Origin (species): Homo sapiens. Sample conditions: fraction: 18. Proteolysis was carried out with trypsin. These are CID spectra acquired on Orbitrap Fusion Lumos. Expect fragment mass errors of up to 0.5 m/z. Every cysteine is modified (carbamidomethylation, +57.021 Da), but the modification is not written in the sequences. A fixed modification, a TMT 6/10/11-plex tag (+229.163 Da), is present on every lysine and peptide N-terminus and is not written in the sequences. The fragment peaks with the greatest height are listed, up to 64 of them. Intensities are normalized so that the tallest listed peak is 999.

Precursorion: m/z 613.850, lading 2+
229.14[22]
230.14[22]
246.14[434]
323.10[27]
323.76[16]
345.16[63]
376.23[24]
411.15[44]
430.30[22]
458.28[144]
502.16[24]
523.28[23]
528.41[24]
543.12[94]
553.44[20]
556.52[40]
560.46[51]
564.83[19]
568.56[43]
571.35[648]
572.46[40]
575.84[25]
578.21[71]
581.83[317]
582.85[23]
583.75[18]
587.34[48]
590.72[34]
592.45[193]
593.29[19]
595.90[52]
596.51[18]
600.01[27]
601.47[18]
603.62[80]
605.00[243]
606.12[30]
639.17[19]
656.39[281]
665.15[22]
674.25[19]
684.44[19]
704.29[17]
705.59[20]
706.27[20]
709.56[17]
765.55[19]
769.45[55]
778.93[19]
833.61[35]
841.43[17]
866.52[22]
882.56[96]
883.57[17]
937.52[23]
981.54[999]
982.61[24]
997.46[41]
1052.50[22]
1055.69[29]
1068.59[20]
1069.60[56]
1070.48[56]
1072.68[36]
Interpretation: DLLPPTDAR (confidence 0.99)
Monoisotopic mass: 1225.6869 Da
Bond coverage: 6 of 8
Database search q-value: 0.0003
Protein match: Oxysterol-binding protein-related protein 6 (OSBPL6, Q9BZF3)
Protein positions: 844-852
Taxon: Homo sapiens
Explained peaks:
* 981.54 = b7
* 571.35 = b3
* 246.14 = y2
* 656.39 = y6
* 605.00 = precursor-H2O^2+
* 458.28 = b2
* 882.56 = y8
* 345.16 = b1
* 769.45 = y7
* 572.46 = b3 isotope
* 982.61 = b7 isotope
* 229.14 = y2-NH3
* 866.52 = b6
* 1052.50 = b8
* 430.30 = a2
* 553.44 = b3-H2O
* 883.57 = y8 isotope